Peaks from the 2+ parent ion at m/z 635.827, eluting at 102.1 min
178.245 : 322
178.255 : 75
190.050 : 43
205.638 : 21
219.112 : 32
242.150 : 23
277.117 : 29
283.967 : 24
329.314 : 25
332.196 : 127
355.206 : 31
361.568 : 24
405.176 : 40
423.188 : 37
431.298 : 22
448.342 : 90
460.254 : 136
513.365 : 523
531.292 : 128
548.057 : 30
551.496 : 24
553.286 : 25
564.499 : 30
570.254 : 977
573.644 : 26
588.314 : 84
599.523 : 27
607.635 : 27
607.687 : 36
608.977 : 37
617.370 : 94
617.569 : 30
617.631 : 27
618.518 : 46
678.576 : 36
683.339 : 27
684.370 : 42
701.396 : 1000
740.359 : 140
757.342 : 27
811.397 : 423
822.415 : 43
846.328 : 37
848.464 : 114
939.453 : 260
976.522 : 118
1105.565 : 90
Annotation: [(423.188, "y3"), (570.254, "y4"), (683.339, "y5"), (740.359, "y6"), (811.397, "y7"), (939.453, "y8"), (219.112, "b2"), (332.196, "b3"), (460.254, "b4"), (531.292, "b5"), (588.314, "b6"), (701.396, "b7"), (848.464, "b8"), (976.522, "b9"), (1105.565, "b10"), (277.117, "y2-H2O"), (405.176, "y3-H2O"), (684.370, "b7-NH3"), (242.150, "internal IQ")]
Top hit: AFIQAGIFQEF
Posterior probability: 99%
PTMs: none
Formula: C62H87N13O16
Calculated monoisotopic mass: 1269.6394 Da
Share of listed intensity explained: 68%
Bonds covered: 9 of 10
Source protein: Cell cycle checkpoint protein RAD1 (RAD1, O60671)
Position in protein: 63-73
Residues whose order the peaks leave open: A1-F2

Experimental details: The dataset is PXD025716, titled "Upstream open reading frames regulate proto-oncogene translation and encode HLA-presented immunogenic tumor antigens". Sample from Homo sapiens. Experimental condition: material: CD34-enriched hematopoietic progenitor cells from mobilized blood; clinical group: benign (no hematological malignancy); extract: HLA class I peptides (W6/32 immunoaffinity); method: nano-LC-MS/MS, Orbitrap Fusion Lumos, CID, positive. Proteolytic digestion was not part of the sample preparation. The spectra were recorded with CID fragmentation.